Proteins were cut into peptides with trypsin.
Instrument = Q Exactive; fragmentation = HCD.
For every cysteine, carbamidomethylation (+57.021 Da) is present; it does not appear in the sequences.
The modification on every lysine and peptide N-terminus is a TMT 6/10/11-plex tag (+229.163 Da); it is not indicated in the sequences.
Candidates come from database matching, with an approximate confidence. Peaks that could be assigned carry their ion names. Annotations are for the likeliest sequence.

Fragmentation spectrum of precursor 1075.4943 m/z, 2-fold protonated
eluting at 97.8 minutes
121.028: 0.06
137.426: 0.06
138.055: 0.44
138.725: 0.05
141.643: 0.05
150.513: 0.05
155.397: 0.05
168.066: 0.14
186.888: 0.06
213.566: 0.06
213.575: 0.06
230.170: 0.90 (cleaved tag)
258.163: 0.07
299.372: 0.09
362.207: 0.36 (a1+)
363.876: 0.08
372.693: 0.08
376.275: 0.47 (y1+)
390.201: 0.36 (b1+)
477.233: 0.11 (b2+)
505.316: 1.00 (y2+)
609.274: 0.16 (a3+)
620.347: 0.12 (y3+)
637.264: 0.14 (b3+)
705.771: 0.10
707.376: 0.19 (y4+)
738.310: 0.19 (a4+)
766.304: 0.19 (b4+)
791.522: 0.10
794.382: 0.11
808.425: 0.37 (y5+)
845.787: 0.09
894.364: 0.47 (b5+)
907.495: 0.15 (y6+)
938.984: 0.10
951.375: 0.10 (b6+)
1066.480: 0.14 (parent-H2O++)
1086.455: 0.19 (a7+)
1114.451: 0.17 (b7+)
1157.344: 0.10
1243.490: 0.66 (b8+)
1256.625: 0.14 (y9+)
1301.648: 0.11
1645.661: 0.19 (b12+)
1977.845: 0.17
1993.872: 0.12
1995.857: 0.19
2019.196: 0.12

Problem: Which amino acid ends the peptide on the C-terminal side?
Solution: It is lysine (K).

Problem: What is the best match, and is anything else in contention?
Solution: CSCEQGYEVTSDEK
Est. probability: 99%
Next best: none close

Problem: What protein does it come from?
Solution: Latent-transforming growth factor beta-binding protein 2 (LTBP2, Q14767), residues 1034 to 1047.